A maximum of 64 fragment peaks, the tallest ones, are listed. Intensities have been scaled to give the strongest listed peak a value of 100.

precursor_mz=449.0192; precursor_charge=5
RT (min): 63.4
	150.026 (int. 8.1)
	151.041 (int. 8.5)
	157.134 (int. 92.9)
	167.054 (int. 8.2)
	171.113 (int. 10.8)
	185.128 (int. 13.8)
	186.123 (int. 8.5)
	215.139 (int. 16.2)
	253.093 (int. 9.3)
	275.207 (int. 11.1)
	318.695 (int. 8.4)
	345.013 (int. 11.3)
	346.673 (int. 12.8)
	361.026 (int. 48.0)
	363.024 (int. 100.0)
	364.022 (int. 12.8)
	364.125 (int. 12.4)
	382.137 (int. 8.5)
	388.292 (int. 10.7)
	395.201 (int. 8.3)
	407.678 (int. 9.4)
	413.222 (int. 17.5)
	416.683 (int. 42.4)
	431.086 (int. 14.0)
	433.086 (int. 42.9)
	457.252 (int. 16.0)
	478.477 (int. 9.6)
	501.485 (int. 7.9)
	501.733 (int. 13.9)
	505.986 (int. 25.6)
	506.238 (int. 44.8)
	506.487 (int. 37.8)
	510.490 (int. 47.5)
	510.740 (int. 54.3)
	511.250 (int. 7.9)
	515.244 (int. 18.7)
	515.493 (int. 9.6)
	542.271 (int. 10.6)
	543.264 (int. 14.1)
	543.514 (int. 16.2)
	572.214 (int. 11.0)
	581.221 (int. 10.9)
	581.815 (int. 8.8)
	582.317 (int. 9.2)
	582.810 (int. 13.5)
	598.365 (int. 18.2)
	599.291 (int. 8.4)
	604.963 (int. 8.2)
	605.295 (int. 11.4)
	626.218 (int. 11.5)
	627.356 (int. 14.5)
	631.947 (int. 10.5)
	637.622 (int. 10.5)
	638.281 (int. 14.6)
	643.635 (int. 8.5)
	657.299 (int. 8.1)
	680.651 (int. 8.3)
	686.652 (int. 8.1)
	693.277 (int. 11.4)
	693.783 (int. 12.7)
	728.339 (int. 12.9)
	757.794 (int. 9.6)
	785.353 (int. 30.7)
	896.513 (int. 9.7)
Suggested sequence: AIEDHFDHNHELEEHLKK
Posterior probability: 0.90
Chemical formula: C98H145N29O32 | Matched intensity: 16% | Source protein: UTP--glucose-1-phosphate uridylyltransferase (galF, O67602) | Location: 63-80 | Protein's organism: Aquifex aeolicus | Precursor neutral mass: 2240.060 Da
Fragment matches: a2 = 157.134, b2 = 185.128, y2 = 275.207, y5-H2O²⁺ = 318.695, y3 = 388.292, y9²⁺ = 581.815, y9²⁺ isotope = 582.317, y14³⁺ = 604.963, y14³⁺ isotope = 605.295, y7 = 896.513

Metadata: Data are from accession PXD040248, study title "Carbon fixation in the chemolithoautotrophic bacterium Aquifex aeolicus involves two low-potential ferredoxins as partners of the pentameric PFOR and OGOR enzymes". Species of origin: Aquifex aeolicus. Recorded for this sample: strain: VF5; material: cells; medium: SME mineral medium with H2/CO2 and thiosulfate; time: late exponential phase; extract: soluble fraction. The protein sample was treated with trypsin for digestion. Instrument = Q Exactive; fragmentation = HCD.